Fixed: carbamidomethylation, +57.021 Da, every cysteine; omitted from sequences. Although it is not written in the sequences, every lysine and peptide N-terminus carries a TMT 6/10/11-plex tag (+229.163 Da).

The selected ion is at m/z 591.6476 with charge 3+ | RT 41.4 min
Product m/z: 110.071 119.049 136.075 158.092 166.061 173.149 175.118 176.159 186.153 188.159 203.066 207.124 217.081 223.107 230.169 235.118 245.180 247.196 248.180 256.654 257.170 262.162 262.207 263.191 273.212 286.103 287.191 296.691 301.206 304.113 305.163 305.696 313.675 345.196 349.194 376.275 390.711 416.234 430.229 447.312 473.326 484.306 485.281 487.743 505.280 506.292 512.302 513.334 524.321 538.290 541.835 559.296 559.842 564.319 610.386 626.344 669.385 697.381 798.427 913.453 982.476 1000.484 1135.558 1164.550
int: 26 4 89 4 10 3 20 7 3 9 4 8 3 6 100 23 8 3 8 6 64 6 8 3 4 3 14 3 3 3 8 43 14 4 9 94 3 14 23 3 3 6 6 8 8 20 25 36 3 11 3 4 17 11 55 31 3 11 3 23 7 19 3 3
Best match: GPQNATDSYPHK [99%]
Modifications: only the fixed ones
Error: -2.8 ppm
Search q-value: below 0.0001
Species: Mus musculus
Order not fixed by the main ion series: P2-Q3
Marked peaks:
  230.169 whole tag
  376.275 y1
  136.075 imm(Y)
  257.170 y2 2+
  610.386 y3
  305.696 y3 2+
  513.334 y2
  626.344 b4
  110.071 imm(H)
  512.302 b3
  913.453 b7
  235.118 PH internal
  1000.484 b8
  287.191 b1
  697.381 b5
  207.124 PH-CO internal
  982.476 b8-H2O
  484.306 a3
  203.066 DS internal
  286.103 TDS-H2O internal
  669.385 a5
  798.427 b6
  304.113 TDS internal
  217.081 TD internal

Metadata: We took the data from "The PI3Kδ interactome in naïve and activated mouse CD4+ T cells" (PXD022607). Sample from Mus musculus. Experimental condition: material: CD4+ T cell blasts; extract: streptavidin affinity purification; mixed: p110δ-AviTag vs control pull-down, unstimulated vs TCR-stimulated. Enzyme used for proteolysis: trypsin. The mass spectrometer used was Q Exactive Plus, with HCD as the fragmentation method.